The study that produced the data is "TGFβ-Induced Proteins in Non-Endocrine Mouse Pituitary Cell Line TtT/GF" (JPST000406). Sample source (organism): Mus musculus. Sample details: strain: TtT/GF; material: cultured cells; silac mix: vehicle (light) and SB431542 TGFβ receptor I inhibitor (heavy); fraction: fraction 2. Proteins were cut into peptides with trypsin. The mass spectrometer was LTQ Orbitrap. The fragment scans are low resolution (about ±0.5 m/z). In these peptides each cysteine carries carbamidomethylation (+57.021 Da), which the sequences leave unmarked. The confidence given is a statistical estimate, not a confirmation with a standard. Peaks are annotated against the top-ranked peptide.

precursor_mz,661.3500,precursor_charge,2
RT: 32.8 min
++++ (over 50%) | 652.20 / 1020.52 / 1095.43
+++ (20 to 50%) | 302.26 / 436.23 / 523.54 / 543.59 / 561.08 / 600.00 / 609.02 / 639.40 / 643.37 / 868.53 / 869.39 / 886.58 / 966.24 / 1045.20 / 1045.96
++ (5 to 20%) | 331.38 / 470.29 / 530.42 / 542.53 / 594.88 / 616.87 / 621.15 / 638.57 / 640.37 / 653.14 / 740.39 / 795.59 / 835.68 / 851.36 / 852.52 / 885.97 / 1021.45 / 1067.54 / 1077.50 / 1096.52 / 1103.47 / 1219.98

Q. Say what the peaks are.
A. y3+ at 302.26, y4+ at 436.23, y7+ at 795.59, y8+ at 852.52, y9+ at 966.24, y10+ at 1095.43, b4+ at 470.29, b8+ at 886.58, b9+ at 1020.52, b11++ at 609.02, y10-H2O+ at 1077.50, b6-NH3+ at 639.40, b7-NH3+ at 740.39, b8-H2O+ at 868.53, b8-NH3+ at 869.39, prec-H2O++ at 652.20, b9+ isotope at 1021.45, y10+ isotope at 1096.52

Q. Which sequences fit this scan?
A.
- IIENGETEK(+6.02)PVS (confidence 99%)